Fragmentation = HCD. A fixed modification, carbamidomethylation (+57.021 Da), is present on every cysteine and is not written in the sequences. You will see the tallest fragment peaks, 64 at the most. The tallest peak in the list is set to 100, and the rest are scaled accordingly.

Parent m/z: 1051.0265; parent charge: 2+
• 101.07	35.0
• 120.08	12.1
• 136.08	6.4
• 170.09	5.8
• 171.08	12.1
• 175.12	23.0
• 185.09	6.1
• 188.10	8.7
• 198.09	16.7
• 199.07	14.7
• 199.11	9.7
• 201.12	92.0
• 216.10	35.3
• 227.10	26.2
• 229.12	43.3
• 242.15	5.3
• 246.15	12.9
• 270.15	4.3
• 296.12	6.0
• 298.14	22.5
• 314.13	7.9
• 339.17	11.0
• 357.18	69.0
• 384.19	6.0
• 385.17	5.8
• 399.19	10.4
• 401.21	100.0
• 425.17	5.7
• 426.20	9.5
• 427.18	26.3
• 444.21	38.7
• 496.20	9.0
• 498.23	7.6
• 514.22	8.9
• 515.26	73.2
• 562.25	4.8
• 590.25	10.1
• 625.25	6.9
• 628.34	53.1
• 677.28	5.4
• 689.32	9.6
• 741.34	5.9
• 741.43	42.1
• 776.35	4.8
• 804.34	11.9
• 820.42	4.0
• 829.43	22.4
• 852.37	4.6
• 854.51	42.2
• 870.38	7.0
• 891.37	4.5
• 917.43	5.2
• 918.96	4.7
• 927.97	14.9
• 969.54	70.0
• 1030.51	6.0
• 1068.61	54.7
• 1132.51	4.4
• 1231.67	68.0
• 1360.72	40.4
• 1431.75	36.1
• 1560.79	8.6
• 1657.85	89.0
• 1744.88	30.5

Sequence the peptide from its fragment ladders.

Precursor (2+) at m/z 1051.0265: neutral mass 2100.038 Da.

For the y series, read from the C-terminus and start from water plus a proton (19.018):
y1 175.12: +156.10 = R
y3 401.21: +226.09 = a gap that may be E + P (this step gives no order)
y4 515.26: +114.05 = N
y5 628.34: +113.08 = L/I
y6 741.43: +113.09 = L/I
y7 854.51: +113.08 = L/I
y8 969.54: +115.03 = D
y9 1068.61: +99.07 = V
y10 1231.67: +163.06 = Y
y11 1360.72: +129.05 = E
y12 1431.75: +71.03 = A
y13 1560.79: +129.04 = E
y14 1657.85: +97.06 = P
y15 1744.88: +87.03 = S
The gap from the last y ion to the whole peptide (MH+) is 356.17, which corresponds to an unresolved gap

b series read N-terminus first; origin at a proton (1.007):
b2 229.12: +228.11 = a gap that may be D + L/I, or E + V, or M + P (this step gives no order)
b3 357.18: +128.06 = Q
b4 444.21: +87.03 = S
b? 741.34: +297.13 = an unresolved gap
b? 870.38: +129.04 = E
b? 1132.51: +262.13 = a gap that may be V + Y (this step gives no order)

Sequence with mass gaps: [228.11]QSPEAEYVDLLLN[226.09]R. Any L could be I.

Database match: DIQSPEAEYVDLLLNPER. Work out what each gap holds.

228.11 Da is DI, whose residues add up to 228.111.
226.09 Da is PE, whose residues add up to 226.095.
The whole peptide comes to 2100.038 Da, against 2100.038 measured.

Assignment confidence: secure
Explained peaks: [(101.07, "immonium Q"), (136.08, "immonium Y"), (175.12, "y1"), (185.09, "SP internal"), (188.10, "QS-CO internal"), (198.09, "QS-H2O internal"), (199.11, "PE-CO internal"), (201.12, "a2"), (216.10, "QS internal"), (227.10, "PE internal"), (229.12, "b2"), (242.15, "IQ internal"), (296.12, "SPE-H2O internal"), (298.14, "PEA internal"), (314.13, "SPE internal"), (339.17, "b3-H2O"), (357.18, "b3"), (384.19, "y3-NH3"), (385.17, "SPEA internal"), (401.21, "y3"), (426.20, "b4-H2O"), (427.18, "b4-NH3"), (444.21, "b4"), (498.23, "y4-NH3"), (515.26, "y4"), (590.25, "PEAEY internal"), (628.34, "y5"), (689.32, "PEAEYV internal"), (741.34, "b7"), (741.43, "y6"), (820.42, "y14-H2O++"), (829.43, "y14++"), (852.37, "b8-H2O"), (854.51, "y7"), (870.38, "b8"), (927.97, "y16-H2O++"), (969.54, "y8"), (1068.61, "y9"), (1132.51, "b10"), (1231.67, "y10"), (1360.72, "y11"), (1431.75, "y12"), (1560.79, "y13"), (1657.85, "y14"), (1744.88, "y15")]